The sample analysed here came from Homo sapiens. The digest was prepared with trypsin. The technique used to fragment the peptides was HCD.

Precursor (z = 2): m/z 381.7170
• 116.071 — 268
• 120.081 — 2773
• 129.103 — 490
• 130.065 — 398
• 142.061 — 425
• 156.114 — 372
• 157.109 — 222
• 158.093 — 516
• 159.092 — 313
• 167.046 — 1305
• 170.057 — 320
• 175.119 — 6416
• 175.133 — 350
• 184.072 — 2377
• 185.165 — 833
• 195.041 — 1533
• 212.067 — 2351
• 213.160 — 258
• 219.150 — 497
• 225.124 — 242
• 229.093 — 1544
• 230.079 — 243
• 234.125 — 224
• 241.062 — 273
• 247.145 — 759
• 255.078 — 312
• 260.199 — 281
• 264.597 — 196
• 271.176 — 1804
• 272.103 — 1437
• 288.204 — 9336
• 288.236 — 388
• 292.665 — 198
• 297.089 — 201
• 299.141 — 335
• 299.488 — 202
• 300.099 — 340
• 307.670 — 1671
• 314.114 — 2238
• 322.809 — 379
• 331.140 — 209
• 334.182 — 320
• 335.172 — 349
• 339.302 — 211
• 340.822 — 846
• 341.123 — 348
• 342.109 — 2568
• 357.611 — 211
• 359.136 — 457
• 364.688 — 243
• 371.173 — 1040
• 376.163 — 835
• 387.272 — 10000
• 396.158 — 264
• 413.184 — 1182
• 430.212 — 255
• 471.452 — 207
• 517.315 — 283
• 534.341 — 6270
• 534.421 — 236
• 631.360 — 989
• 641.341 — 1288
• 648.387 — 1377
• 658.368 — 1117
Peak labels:
| m/z | ion |
|---|---|
| 120.081 | Imm-F |
| 157.109 | y1-H2O |
| 158.093 | y1-NH3 |
| 175.119 | y1 |
| 185.165 | internal VI-CO |
| 212.067 | b2-NH3 |
| 213.160 | internal VI |
| 219.150 | internal FV-CO |
| 229.093 | b2 |
| 247.145 | internal FV |
| 271.176 | y2-NH3 |
| 288.204 | y2 |
| 359.136 | b3-NH3 |
| 376.163 | b3 |
| 387.272 | y3 |
| 517.315 | y4-NH3 |
| 534.341 | y4 |
| 631.360 | y5-NH3 |
| 648.387 | y5 |
Proposed peptide: NNFVIR
Certainty: confident, 99%
Chemical formula: C34H55N11O9 | Precursor error: +1.3 ppm | Cleavages seen: 5 of 5 | From protein: EGF-containing fibulin-like extracellular matrix protein 1 (EFEMP1, Q12805) | Organism: Homo sapiens | Order not fixed by the main ion series: none